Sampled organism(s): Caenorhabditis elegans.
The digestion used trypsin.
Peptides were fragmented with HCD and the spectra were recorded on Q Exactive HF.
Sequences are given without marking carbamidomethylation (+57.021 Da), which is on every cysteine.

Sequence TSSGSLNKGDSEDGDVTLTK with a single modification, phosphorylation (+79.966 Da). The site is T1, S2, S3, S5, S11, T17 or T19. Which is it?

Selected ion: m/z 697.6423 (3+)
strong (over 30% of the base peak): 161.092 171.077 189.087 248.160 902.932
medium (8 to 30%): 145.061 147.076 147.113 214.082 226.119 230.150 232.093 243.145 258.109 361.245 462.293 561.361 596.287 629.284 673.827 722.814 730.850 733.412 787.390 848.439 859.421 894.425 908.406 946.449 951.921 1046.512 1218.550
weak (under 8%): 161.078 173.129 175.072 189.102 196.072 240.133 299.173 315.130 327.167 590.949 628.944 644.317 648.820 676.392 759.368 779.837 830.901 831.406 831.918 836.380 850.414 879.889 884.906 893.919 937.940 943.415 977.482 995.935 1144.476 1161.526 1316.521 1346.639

ion(s): y(13)(2+) at 722.814, y(14)(2+) at 779.837 and y(12) at 1316.521 | fits: S11 | does not fit: S5. Looking at y(4) at 462.293, y(5) at 561.361 and y(7) at 733.412, the match is with S11, not with T17. y(13)(2+) at 722.814, y(14)(2+) at 779.837 and y(17)(2+) at 908.406: consistent with S11, not with S3. The site is S11: TSSGSLNKGDS[Phospho]EDGDVTLTK.

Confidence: firm
Marked peaks:
- 147.113: y(1)
- 248.160: y(2)
- 361.245: y(3)
- 462.293: y(4)
- 561.361: y(5)
- 676.392: y(6)
- 733.412: y(7)
- 848.439: y(8)
- 977.482: y(9)
- 1144.476: y(10)
- 1316.521: y(12)
- 722.814: y(13)(2+)
- 779.837: y(14)(2+)
- 836.380: y(15)(2+)
- 879.889: y(16)(2+)
- 908.406: y(17)(2+)
- 951.921: y(18)(2+)
- 189.087: b(2)
- 230.150: y(2)-H2O
- 831.406: y(8)-NH3
- 1046.512: y(10)-H3PO4
- 1161.526: y(11)-H3PO4
- 1218.550: y(12)-H3PO4
- 1346.639: y(13)-H3PO4
- 673.827: y(13)-H3PO4(2+)
- 730.850: y(14)-H3PO4(2+)
- 787.390: y(15)-H3PO4(2+)
- 830.901: y(16)-H3PO4(2+)
- 859.421: y(17)-H3PO4(2+)
- 902.932: y(18)-H3PO4(2+)
- 943.415: y(18)-NH3(2+)
- 946.449: y(19)-H3PO4(2+)
- 171.077: b(2)-H2O
- 258.109: b(3)-H2O
- 315.130: b(4)-H2O
- 629.284: b(7)-H2O
- 161.092: a(2)
- 145.061: int(SG)
- 147.076: int(SS-CO)
- 175.072: int(SS)
- 214.082: int(SSG-H2O)
- 232.093: int(SSG)
- 243.145: int(NK)